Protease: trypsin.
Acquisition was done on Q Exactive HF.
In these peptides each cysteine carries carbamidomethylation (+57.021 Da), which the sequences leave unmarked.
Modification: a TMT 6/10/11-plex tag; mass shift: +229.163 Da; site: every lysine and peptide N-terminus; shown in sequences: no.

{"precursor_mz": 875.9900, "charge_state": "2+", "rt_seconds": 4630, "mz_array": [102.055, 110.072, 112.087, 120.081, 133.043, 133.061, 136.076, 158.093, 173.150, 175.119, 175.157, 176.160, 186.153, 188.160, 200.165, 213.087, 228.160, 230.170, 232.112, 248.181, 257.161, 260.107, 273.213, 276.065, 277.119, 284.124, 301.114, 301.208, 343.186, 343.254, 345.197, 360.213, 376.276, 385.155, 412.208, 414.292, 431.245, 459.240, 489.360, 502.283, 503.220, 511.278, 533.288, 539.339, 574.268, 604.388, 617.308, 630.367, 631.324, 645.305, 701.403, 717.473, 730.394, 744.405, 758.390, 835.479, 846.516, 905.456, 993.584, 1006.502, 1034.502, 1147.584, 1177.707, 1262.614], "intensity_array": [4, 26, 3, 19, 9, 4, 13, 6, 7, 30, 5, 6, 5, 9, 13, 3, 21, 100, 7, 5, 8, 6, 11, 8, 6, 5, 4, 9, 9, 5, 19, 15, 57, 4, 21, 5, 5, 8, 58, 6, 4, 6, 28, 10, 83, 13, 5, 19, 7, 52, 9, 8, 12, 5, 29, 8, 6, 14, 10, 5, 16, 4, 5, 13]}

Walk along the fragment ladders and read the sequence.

The precursor ion (m/z 875.9900, charge 2+) has a neutral mass of 1749.965 Da.

y ions read from the C-terminal end; the starting point is water plus a proton (19.018):
y1 376.276: +357.258 = K(+229.16)
y2 489.360: +113.084 = L/I
y3 604.388: +115.028 = D
y4 717.473: +113.085 = L/I
y5 846.516: +129.043 = E
y6 993.584: +147.068 = F
y8 1177.707: +184.123 = a gap, perhaps A + L/I
MH+ minus the last y ion: 573.27 = an unresolved gap

The b ions, taken from the N-terminus, build up from a proton (1.007):
b1 345.197: +344.190 = D with the terminal +229.16
b2 459.240: +114.043 = N
b3 574.268: +115.028 = D
b4 645.305: +71.037 = A
b5 758.390: +113.085 = L/I
b6 905.456: +147.066 = F
b7 1034.502: +129.046 = E
b8 1147.584: +113.082 = L/I
b9 1262.614: +115.030 = D
From the last b ion to the whole peptide (MH+ - H2O): 470.35 = a gap, perhaps K(+229.16) + L/I

Match: DNDAIFEIDIK, calculated mass 1749.955 Da. The steps do not tell L from I, so the letters chosen there are not shown by the ladders.

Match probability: 99%
Labelled peaks: 376.276 [y1] | 489.360 [y2] | 604.388 [y3] | 717.473 [y4] | 846.516 [y5] | 993.584 [y6] | 1177.707 [y8] | 345.197 [b1] | 459.240 [b2] | 574.268 [b3] | 645.305 [b4] | 758.390 [b5] | 905.456 [b6] | 1034.502 [b7] | 1147.584 [b8] | 1262.614 [b9] | 431.245 [a2] | 617.308 [a4] | 730.394 [a5] | 1006.502 [a7] | 277.119 [FE internal] | 301.114 [NDA internal] | 102.055 [E immonium] | 120.081 [F immonium] | 230.170 [intact tag]